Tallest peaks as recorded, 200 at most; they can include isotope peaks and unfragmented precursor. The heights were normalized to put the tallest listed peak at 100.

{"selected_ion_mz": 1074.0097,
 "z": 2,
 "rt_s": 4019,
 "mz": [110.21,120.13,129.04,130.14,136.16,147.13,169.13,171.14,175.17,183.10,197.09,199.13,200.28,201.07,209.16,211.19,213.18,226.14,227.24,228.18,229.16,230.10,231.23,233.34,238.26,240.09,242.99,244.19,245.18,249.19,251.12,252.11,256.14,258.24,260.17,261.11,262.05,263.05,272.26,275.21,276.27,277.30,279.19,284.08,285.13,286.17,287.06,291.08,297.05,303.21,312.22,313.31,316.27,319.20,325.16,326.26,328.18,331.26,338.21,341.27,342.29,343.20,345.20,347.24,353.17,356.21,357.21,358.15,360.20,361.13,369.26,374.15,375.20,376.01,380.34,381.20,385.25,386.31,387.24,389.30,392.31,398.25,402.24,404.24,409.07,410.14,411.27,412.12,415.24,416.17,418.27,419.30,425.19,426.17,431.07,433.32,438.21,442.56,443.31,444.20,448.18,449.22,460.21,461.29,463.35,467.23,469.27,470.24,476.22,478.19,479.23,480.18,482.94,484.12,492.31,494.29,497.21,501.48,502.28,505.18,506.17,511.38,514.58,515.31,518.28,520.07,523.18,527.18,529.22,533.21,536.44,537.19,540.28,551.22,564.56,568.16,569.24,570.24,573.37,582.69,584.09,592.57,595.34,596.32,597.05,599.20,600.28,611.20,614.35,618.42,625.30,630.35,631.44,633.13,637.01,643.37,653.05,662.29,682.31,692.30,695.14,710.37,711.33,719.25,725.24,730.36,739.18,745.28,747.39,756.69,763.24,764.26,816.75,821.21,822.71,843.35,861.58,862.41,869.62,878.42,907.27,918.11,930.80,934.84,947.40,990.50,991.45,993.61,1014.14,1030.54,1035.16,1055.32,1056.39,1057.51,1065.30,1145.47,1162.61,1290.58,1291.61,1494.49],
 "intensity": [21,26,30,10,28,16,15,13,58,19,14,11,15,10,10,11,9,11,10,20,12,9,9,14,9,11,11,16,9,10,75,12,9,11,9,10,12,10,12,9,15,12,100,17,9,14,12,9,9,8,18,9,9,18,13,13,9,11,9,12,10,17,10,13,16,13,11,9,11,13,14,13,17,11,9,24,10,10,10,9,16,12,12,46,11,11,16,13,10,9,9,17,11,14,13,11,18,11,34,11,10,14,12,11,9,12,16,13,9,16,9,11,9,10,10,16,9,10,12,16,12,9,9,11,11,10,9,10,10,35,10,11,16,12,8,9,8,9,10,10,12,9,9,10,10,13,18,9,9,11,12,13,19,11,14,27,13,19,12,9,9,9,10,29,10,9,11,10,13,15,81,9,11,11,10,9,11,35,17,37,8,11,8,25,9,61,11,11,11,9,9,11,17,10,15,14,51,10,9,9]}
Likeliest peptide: DYLGGFGFQGDKVTEETQR - 99%
Modifications: none
Formula: C94H139N25O33
Theoretical neutral mass: 2145.9967 Da
Error: +3.8 ppm
Matched intensity: 28%
Neutral mass: 2146.005 Da
Order not fixed by the main ion series: D1-Y2, F6-G7, G10-D11
Interpreted peaks: 279.19 (b2), 763.24 (y6), 251.12 (a2), 990.50 (y8), 175.17 (y1), 1162.61 (y10), 404.24 (y3), 878.42 (y16++), 533.21 (y4), 862.41 (y7), 136.16 (imm. Y), 120.13 (imm. F), 662.29 (y5), 478.19 (a5), 449.22 (b4), 286.17 (y2-NH3), 374.15 (b3-H2O), 682.31 (a7), 625.30 (a6), 506.17 (b5), 991.45 (y8 iso1), 745.28 (y6-H2O), 261.11 (b2-H2O), 1290.58 (y11), 1291.61 (y11 iso1), 710.37 (b7), 764.26 (y6 iso1), 692.30 (b7-H2O), 303.21 (y2)

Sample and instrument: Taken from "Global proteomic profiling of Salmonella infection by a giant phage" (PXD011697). Species of origin: Salmonella phage SPN3US. The sample: material: cells; medium: M9CA medium with glucose. Digestion protease: trypsin. These spectra were measured on Orbitrap Fusion Lumos. Fragments were measured at unit resolution, so match them within 0.5 m/z.